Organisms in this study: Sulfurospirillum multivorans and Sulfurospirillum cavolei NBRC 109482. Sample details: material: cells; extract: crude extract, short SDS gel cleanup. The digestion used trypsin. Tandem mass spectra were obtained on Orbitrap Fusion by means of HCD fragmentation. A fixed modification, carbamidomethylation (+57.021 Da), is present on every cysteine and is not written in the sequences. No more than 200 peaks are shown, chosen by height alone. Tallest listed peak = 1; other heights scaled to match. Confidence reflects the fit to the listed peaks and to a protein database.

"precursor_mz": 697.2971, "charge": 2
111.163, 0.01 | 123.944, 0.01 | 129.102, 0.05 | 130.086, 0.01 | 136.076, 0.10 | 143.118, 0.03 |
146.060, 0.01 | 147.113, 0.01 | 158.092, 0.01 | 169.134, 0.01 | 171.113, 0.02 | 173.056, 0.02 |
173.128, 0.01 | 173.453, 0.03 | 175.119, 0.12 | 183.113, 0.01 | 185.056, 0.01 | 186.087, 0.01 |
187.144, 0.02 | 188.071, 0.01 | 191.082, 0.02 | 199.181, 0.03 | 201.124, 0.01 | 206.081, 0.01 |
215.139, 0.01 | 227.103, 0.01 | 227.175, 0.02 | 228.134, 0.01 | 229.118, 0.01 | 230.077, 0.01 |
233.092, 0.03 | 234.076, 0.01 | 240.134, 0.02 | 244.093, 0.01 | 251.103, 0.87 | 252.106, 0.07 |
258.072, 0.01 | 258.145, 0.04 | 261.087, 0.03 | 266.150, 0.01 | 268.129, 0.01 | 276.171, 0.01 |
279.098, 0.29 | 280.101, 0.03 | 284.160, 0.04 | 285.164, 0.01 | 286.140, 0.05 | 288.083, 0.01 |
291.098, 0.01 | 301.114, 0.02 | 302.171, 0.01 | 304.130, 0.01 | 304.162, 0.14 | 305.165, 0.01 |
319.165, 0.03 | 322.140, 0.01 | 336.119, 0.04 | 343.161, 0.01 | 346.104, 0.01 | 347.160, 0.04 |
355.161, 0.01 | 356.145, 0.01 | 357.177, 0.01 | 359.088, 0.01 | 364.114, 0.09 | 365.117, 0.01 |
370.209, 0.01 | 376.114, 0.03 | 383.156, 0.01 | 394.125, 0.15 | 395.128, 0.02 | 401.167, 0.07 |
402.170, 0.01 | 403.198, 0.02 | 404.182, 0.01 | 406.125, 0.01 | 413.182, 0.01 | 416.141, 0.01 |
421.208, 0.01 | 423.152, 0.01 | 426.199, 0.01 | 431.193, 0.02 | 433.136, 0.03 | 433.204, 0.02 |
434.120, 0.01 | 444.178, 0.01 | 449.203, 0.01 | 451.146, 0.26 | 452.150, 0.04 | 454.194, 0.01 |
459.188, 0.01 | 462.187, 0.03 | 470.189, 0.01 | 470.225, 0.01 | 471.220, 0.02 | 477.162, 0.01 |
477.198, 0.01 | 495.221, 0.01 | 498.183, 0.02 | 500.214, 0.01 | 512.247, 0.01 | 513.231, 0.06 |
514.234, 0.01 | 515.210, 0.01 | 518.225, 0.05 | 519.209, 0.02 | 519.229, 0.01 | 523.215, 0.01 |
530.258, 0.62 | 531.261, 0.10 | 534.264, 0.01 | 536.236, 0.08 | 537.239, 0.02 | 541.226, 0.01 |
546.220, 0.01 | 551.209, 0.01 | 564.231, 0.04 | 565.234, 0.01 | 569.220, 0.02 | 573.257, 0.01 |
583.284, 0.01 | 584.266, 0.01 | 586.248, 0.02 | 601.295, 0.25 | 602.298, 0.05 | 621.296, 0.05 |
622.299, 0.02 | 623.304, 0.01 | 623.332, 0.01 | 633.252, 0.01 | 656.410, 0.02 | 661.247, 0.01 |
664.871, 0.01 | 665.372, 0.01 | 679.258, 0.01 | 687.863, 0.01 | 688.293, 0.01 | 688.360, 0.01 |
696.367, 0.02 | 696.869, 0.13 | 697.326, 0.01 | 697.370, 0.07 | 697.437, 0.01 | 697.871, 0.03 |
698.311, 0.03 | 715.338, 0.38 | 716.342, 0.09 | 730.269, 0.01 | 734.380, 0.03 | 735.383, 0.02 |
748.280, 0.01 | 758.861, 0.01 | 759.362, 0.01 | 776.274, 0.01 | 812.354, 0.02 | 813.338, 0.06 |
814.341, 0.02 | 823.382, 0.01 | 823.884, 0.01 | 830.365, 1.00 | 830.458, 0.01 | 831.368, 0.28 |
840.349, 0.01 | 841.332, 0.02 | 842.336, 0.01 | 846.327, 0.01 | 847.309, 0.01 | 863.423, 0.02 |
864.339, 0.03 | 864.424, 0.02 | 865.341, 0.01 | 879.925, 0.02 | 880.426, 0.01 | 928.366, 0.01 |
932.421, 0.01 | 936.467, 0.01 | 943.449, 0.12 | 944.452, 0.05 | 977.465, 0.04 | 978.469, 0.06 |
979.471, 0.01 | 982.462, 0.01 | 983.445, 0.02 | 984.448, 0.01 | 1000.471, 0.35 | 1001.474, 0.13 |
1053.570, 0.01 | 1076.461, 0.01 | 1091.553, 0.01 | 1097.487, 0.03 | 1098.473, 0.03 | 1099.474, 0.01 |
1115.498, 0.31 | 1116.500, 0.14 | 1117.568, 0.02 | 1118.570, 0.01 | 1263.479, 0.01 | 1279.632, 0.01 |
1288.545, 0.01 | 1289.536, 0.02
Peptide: DYDGIDNAPEER
P(correct): 0.99
Next best: none in contention
Modified residues: none; Molecular formula: C57H84N16O25; Mass error: +0.2 ppm; Share of listed intensity explained: 77%; Cleavages seen: 10 of 11; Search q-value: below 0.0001; Precursor neutral mass: 1392.580 Da; Order not shown by the fragments: D1-Y2
Peak identities:
m/z 830.37: y7
m/z 251.10: a2
m/z 530.26: y4
m/z 715.34: y6
m/z 1000.47: y9
m/z 1115.50: y10
m/z 279.10: b2
m/z 831.37: y7 iso1
m/z 451.15: b4
m/z 601.30: y5
m/z 394.13: b3
m/z 1116.50: y10 iso1
m/z 304.16: y2
m/z 1001.47: y9 iso1
m/z 943.45: y8
m/z 175.12: y1
m/z 531.26: y4 iso1
m/z 136.08: immonium Y
m/z 716.34: y6 iso1
m/z 536.24: a5
m/z 252.11: a2 iso1
m/z 401.17: int(DGID)
m/z 513.23: y4-NH3
m/z 813.34: y7-NH3
m/z 286.14: int(DGI)
m/z 602.30: y5 iso1
m/z 944.45: y8 iso1
m/z 336.12: int(YDG)
m/z 452.15: b4 iso1
m/z 564.23: b5
m/z 143.12: int(GI-CO)
m/z 1097.49: y10-H2O
m/z 864.34: b8
m/z 433.14: b4-H2O
m/z 376.11: b3-H2O
m/z 1098.47: y10-NH3
m/z 280.10: b2 iso1
m/z 261.09: b2-H2O
m/z 433.20: y3
m/z 171.11: int(GI)
m/z 812.35: y7-H2O
m/z 983.45: y9-NH3
m/z 814.34: y7-NH3 iso1
m/z 395.13: b3 iso1
m/z 537.24: a5 iso1
m/z 301.11: int(DNA)
m/z 173.06: int(DG)
m/z 679.26: b6
m/z 865.34: b8 iso1
m/z 546.22: b5-H2O
m/z 356.15: int(PEE)
m/z 512.25: y4-H2O
m/z 230.08: int(DN)
m/z 846.33: b8-H2O
m/z 305.17: y2 iso1
m/z 847.31: b8-NH3
m/z 661.25: b6-H2O
m/z 227.10: int(PE)
m/z 229.12: int(ID)
m/z 982.46: y9-H2O
m/z 402.17: int(DGID) iso1
m/z 1099.47: y10-NH3 iso1
m/z 776.27: b7-NH3
m/z 423.15: a4
m/z 984.45: y9-NH3 iso1
m/z 565.23: b5 iso1
m/z 584.27: y5-NH3
m/z 514.23: y4-NH3 iso1
m/z 343.16: int(IDN)
m/z 158.09: y1-NH3
m/z 583.28: y5-H2O
m/z 186.09: int(NA)
m/z 449.20: int(YDGI)
m/z 688.29: parent-H2O^2
Probable co-eluting peptide: ISTINELSSSNAR, 2+, precursor 696.36. Ions: b2 201.12, b3 302.17, y5 534.26, y6 621.30, y7 734.38, y8 863.42, y9 977.47